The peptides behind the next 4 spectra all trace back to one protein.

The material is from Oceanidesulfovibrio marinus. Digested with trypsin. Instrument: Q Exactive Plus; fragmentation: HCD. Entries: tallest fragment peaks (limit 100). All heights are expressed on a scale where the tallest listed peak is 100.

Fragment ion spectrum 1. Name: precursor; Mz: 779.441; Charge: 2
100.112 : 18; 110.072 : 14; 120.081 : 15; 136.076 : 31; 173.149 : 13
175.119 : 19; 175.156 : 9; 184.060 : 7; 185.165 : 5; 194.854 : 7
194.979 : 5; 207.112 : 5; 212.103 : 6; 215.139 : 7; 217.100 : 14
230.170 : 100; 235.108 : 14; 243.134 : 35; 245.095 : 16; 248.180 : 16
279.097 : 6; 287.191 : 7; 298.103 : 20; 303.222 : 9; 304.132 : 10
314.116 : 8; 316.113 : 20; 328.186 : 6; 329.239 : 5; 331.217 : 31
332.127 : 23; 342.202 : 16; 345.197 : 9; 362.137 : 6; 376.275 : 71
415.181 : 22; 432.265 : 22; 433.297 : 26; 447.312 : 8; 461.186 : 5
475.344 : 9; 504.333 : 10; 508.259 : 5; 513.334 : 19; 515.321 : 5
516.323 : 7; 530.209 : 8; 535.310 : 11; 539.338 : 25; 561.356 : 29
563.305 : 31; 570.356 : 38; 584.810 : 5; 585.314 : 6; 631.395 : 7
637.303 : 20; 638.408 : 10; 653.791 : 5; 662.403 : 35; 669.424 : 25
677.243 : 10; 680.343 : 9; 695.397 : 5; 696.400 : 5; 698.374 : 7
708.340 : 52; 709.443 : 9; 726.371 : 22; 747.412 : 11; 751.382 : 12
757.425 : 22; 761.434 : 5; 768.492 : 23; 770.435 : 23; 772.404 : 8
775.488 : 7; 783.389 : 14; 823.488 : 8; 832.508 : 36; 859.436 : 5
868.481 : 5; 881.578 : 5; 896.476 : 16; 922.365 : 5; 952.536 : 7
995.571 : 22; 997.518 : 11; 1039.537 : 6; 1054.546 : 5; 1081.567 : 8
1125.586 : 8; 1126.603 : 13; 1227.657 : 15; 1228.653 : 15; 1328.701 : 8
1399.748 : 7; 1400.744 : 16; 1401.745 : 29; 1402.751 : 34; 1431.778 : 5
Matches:
* [+229.1629]-TTMYGLTGAGK[+229.1629]	0.99
Identified fragments: 136.076 is Y immonium, 230.170 is whole tag, 303.222 is a(1), 331.217 is b(1), 376.275 is y(1), 432.265 is b(2), 433.297 is y(2), 504.333 is y(3), 535.310 is a(3), 561.356 is y(4), 563.305 is b(3), 662.403 is y(5), 698.374 is a(4), 726.371 is b(4), 770.435 is precursor-H2O^2, 775.488 is y(6), 783.389 is b(5), 832.508 is y(7), 868.481 is a(6), 896.476 is b(6), 995.571 is y(8), 997.518 is b(7), 1054.546 is b(8), 1125.586 is b(9), 1126.603 is y(9), 1227.657 is y(10), 1228.653 is y(10) 13C

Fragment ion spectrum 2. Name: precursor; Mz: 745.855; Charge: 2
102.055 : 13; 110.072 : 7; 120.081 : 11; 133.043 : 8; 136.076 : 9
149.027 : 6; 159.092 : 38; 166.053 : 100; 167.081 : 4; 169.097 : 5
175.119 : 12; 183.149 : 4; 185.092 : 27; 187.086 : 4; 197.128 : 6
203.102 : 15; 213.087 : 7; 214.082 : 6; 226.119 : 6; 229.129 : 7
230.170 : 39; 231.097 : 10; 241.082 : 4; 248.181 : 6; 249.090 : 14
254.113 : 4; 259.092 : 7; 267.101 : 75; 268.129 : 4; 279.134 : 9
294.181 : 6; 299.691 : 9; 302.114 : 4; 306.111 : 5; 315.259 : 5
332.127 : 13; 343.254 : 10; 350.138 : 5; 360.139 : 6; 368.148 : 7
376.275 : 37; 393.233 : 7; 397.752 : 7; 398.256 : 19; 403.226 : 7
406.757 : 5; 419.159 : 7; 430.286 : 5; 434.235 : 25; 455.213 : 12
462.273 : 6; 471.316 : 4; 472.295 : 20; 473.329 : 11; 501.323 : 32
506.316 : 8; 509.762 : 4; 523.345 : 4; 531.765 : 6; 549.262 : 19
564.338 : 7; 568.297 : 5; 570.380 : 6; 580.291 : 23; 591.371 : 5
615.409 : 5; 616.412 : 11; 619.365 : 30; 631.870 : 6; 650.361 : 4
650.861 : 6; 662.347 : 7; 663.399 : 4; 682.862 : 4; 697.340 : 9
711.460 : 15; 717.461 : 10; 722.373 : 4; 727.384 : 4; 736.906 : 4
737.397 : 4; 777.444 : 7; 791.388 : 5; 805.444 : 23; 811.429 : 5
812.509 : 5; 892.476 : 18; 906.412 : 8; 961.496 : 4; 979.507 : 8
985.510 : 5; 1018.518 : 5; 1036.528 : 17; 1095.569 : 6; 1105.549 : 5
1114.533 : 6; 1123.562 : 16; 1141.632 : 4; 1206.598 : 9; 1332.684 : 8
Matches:
* [+229.1629]-LEFWSSGSTTM[+15.9949]	0.99
Identified fragments: 102.055 is E immonium, 120.081 is F immonium, 159.092 is W immonium, 166.053 is y(1), 203.102 is y(2)-CH4SO, 230.170 is whole tag, 249.090 is y(2)-H2O, 267.101 is y(2), 315.259 is a(1), 343.254 is b(1), 350.138 is y(3)-H2O, 368.148 is y(3), 472.295 is b(2), 591.371 is a(3), 619.365 is b(3), 777.444 is a(4), 805.444 is b(4), 892.476 is b(5), 961.496 is b(6)-H2O, 979.507 is b(6), 1018.518 is b(7)-H2O, 1036.528 is b(7), 1095.569 is a(8), 1105.549 is b(8)-H2O, 1123.562 is b(8), 1206.598 is b(9)-H2O

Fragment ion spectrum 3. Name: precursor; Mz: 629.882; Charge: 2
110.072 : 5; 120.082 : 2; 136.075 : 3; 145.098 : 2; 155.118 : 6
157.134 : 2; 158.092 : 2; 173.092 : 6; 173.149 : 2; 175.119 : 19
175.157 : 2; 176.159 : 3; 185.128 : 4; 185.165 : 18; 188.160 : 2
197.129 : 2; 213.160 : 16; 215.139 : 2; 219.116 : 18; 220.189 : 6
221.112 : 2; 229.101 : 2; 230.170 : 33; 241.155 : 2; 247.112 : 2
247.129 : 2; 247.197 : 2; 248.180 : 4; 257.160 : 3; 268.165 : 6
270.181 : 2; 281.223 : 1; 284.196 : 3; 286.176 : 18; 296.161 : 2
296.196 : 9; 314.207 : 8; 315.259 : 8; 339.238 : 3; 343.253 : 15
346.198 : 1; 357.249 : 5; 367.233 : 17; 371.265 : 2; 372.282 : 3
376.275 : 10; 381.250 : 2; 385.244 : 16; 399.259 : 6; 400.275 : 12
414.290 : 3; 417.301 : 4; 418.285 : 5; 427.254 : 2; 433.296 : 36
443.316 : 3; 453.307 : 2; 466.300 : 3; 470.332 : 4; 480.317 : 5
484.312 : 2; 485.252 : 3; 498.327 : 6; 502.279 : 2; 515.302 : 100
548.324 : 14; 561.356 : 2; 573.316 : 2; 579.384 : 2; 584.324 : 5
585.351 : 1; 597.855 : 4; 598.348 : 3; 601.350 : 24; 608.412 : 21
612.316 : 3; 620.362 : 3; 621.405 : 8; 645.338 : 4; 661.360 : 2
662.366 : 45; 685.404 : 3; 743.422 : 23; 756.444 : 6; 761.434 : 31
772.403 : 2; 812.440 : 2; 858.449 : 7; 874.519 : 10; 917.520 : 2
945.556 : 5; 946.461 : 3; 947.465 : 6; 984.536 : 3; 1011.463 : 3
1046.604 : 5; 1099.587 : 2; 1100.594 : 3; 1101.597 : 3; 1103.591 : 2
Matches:
* VLTALVNDGK[+229.1629]	0.99
Identified fragments: 145.098 is int(TA-CO), 157.134 is int(AL-CO), 173.092 is int(TA), 185.128 is int(AL), 185.165 is a(2), 197.129 is int(LT-H2O), 213.160 is b(2), 215.139 is int(LT), 230.170 is whole tag, 268.165 is int(LTA-H2O), 284.196 is int(ALV), 286.176 is int(LTA), 296.196 is b(3)-H2O, 314.207 is b(3), 357.249 is a(4), 367.233 is b(4)-H2O, 376.275 is y(1), 385.244 is b(4), 399.259 is int(LTAL), 433.296 is y(2), 470.332 is a(5), 480.317 is b(5)-H2O, 498.327 is b(5), 548.324 is y(3), 579.384 is b(6)-H2O, 645.338 is y(4)-NH3, 662.366 is y(4), 743.422 is y(5)-H2O, 761.434 is y(5), 874.519 is y(6), 945.556 is y(7), 1046.604 is y(8)

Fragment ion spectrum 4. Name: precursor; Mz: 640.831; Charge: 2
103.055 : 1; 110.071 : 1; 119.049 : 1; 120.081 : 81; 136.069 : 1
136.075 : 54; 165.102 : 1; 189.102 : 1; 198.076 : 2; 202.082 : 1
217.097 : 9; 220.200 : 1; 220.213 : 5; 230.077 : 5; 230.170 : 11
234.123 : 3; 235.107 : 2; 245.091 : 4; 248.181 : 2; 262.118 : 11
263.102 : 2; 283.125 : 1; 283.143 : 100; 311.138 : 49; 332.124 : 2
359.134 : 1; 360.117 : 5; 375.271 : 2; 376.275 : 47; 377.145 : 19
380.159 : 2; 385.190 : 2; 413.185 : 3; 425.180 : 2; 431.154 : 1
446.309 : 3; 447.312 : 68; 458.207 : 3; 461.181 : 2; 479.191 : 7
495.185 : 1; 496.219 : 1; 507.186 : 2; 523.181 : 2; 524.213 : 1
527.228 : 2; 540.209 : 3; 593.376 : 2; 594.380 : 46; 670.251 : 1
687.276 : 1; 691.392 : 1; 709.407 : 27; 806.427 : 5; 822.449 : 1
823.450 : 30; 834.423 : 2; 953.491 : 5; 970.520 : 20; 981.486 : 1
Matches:
* FYFNDFAK[+229.1629]	0.99
Identified fragments: 120.081 is F immonium, 136.075 is Y immonium, 202.082 is int(ND-CO), 230.077 is int(ND), 230.170 is whole tag, 234.123 is int(FN-CO), 235.107 is int(DF-CO), 262.118 is int(FN), 263.102 is int(DF), 283.143 is a(2), 311.138 is b(2), 376.275 is y(1), 377.145 is int(FND), 425.180 is int(YFN), 447.312 is y(2), 458.207 is b(3), 524.213 is int(FNDF), 540.209 is int(YFND), 594.380 is y(3), 670.251 is b(5)-NH3, 687.276 is b(5), 691.392 is y(4)-H2O, 709.407 is y(4), 806.427 is y(5)-NH3, 823.450 is y(5), 953.491 is y(6)-NH3, 970.520 is y(6)

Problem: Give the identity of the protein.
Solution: Dissimilatory sulfite reductase-asociated protein DsvD (DQK91_03405, A0A6P1ZJF5).

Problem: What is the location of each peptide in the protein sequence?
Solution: FYFNDFAK (21-28), VLTALVNDGK (41-50), LEFWSSGSTTM (51-61), TTMYGLTGAGK (59-69).

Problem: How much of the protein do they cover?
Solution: The sequence coverage is 37 of 73 residues, equal to 51%.